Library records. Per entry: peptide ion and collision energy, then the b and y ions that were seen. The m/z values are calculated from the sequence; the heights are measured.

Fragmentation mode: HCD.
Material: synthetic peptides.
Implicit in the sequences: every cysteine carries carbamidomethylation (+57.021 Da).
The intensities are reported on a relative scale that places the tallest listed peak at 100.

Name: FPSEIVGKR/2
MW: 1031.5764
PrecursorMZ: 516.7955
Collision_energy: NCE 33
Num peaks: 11
175.1190 22 y1
245.1284 12 b2
360.2354 14 y3
394.7349 8 y7 2+
443.2613 100 y8 2+
459.3038 17 y4
461.2031 3 b4
572.3879 20 y5
701.4304 18 y6
788.4625 82 y7
885.5153 15 y8

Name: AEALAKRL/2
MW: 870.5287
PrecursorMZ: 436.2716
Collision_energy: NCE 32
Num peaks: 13
132.1019 6 y1
201.0870 20 b2
244.1712 5 y4 2+
272.1241 11 b3
288.2030 8 y2
300.7132 19 y5 2+
336.2318 21 y6 2+
370.7243 22 b7 2+
416.2980 26 y3
487.3351 100 y4
600.4191 47 y5
671.4563 47 y6
740.4413 2 b7

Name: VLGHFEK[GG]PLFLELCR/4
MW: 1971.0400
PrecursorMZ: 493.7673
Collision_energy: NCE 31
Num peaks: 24
175.1190 11 y1
213.1598 8 b2
224.6205 3 y3 2+
335.1496 21 y2
345.6838 5 y5 2+
407.2401 5 b4
448.2337 67 y3
463.2481 3 b7 2+
511.7745 2 b8 2+
524.2864 6 y8 2+
554.3085 10 b5
568.3166 11 b9 2+
577.2762 100 y4
587.3031 7 y13 3+
624.9978 5 y14 3+
641.8508 11 b10 2+
645.3553 3 y9 2+
683.3511 6 b6
690.3604 59 y5
698.3928 3 b11 2+
837.4287 28 y6
925.4890 6 b7
950.5128 3 y7
1047.5656 5 y8

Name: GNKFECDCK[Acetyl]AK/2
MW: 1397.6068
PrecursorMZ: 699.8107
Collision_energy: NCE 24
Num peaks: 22
147.1128 13 y1
172.0717 2 b2
218.1499 11 y2
300.1666 18 b3
388.2554 6 y3
447.2350 33 b4
548.2861 34 y4
550.2310 2 y8 2+
576.2776 21 b5
614.2784 73 y9 2+
626.7579 3 b10 2+
663.3130 14 y5
671.2999 12 y10 2+
736.3083 7 b6
823.3437 42 y6
851.3352 21 b7
952.3863 68 y7
1011.3659 2 b8
1099.4547 100 y8
1181.4714 8 b9
1227.5497 4 y9
1252.5085 13 b10

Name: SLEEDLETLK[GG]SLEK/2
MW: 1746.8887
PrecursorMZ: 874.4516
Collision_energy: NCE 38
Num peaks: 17
147.1128 14 y1
201.1234 100 b2
276.1554 18 y2
330.1660 33 b3
389.2395 14 y3
459.2086 17 b4
476.2715 63 y4
574.2355 12 b5
687.3196 3 b6
718.4094 57 y5
831.4935 25 y6
932.5411 46 y7
1061.5837 33 y8
1174.6677 14 y9
1289.6947 14 y10
1418.7373 9 y11
1547.7799 3 y12